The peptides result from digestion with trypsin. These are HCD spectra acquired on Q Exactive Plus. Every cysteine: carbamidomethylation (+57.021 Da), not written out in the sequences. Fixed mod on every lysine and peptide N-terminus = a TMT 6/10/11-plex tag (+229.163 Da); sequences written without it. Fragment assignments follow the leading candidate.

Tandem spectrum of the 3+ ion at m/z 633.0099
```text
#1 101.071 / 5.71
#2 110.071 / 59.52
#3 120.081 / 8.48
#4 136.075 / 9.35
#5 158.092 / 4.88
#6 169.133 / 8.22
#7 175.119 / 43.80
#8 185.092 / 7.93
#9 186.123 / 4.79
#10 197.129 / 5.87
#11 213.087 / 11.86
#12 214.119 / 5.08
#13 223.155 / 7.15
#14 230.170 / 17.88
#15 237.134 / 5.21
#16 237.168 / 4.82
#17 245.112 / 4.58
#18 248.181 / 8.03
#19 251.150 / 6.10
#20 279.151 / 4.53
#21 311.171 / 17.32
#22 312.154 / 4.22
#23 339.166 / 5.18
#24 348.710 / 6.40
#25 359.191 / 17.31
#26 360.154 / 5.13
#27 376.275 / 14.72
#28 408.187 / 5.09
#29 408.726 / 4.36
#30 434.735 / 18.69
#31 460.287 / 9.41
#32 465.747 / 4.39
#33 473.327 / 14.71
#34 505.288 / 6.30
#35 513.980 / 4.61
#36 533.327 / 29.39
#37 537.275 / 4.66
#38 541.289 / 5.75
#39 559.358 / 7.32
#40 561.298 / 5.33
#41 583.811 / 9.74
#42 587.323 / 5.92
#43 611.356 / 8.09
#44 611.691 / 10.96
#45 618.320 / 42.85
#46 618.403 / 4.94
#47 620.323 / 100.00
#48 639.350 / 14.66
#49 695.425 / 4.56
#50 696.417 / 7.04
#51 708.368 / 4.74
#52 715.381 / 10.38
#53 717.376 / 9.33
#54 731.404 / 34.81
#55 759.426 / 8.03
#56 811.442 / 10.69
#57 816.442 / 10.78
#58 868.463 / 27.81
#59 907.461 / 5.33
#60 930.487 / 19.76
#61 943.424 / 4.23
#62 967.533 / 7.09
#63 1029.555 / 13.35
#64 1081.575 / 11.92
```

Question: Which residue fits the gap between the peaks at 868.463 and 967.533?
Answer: The difference is 99.070, which corresponds to valine (V), residue mass 99.068.

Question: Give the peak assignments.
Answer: 620.323 = b4, 110.071 = immonium H, 175.119 = y1, 618.320 = y5, 731.404 = y6, 868.463 = y7, 930.487 = b7, 434.735 = y7^2, 230.170 = intact tag, 311.171 = internal PVN, 639.350 = y11^2, 1029.555 = b8, 1081.575 = y9, 213.087 = internal DP, 816.442 = b6, 583.811 = b9^2, 717.376 = b5, 120.081 = immonium F, 169.133 = internal PV-CO, 185.092 = internal DP-CO, 223.155 = internal HI-CO, 967.533 = y8, 251.150 = internal HI, 197.129 = internal PV, 541.289 = y9^2, 101.071 = immonium Q, 237.134 = internal VH, 360.154 = internal FDP, 214.119 = internal VN, 158.092 = y1-NH3, 186.123 = internal VN-CO, 312.154 = internal DPV

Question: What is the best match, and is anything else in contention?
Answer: AGFDPVNVHISQLDR (very high)
Probably co-isolated: M(+15.99)PTLAVNIDHVATIR/3 at m/z 632.69, with 460.287 = y4, 559.358 = y5, 696.417 = y6, 759.426 = b5, 811.442 = y7